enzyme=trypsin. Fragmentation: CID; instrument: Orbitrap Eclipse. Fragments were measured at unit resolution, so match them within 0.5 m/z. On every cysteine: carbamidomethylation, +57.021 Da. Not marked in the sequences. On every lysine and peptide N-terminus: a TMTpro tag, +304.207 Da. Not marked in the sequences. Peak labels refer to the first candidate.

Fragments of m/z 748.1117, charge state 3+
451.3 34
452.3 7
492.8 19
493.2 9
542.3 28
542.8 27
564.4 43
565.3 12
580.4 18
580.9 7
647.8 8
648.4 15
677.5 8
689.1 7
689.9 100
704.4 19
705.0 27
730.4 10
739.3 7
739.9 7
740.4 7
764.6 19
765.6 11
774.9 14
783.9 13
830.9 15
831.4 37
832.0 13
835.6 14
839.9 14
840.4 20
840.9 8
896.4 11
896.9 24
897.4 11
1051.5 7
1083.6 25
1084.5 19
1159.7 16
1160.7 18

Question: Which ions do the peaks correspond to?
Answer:
451.3	y(1)
452.3	y(1) iso1
492.8	b(6)^2
542.3	b(7)^2
564.4	y(2)
565.3	y(2) iso1
580.4	y(8)^2
647.8	b(9)^2
677.5	y(3)
704.4	b(10)^2
739.9	b(11)^2
764.6	y(4)
765.6	y(4) iso1
774.9	b(12)-NH3^2 or b(12)-H2O^2
783.9	b(12)^2
831.4	b(13)-H2O^2 or b(13)-NH3^2
835.6	y(5)
840.4	b(13)^2
896.9	b(14)^2
1083.6	b(7)
1084.5	b(7) iso1
1159.7	y(8)

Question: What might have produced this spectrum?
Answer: WVHAGEVPNIASLLK
Assignment confidence: 0.99